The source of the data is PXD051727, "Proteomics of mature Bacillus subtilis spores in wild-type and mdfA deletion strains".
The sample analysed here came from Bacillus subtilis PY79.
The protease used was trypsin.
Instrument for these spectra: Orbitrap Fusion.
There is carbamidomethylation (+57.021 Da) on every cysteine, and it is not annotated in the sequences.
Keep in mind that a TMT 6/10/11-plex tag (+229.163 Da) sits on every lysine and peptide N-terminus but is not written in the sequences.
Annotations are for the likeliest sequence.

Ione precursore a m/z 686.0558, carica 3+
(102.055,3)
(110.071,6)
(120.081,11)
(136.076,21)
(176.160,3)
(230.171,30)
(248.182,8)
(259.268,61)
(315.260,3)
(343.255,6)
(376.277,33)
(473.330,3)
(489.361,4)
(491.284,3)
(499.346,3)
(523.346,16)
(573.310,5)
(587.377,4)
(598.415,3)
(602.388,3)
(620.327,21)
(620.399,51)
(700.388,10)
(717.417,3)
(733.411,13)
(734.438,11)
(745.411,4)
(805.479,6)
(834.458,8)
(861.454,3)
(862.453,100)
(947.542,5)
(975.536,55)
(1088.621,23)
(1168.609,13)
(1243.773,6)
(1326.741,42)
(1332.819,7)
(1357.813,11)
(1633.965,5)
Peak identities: b5 862.453 | b6 975.536 | y3 620.399 | y1 376.277 | whole tag 230.171 | b7 1088.621 | Imm-Y 136.076 | b3 620.327 | y2 523.346 | b4 733.411 | y4 734.438 | Imm-F 120.081 | a5 834.458 | y5 805.479 | a6 947.542 | y4-NH3 717.417 | b2 491.284 | Imm-E 102.055 | y3-H2O 602.388
Proposed peptides: {"FNELEILYANPFK": 0.99}
Precursor mass error: +0.4 ppm; Matched intensity: 66%; Bonds covered: 11 of 12; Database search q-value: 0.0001; Organism: Bacillus subtilis; Neutral mass: 2055.146 Da; Order taken from the database: F1-N2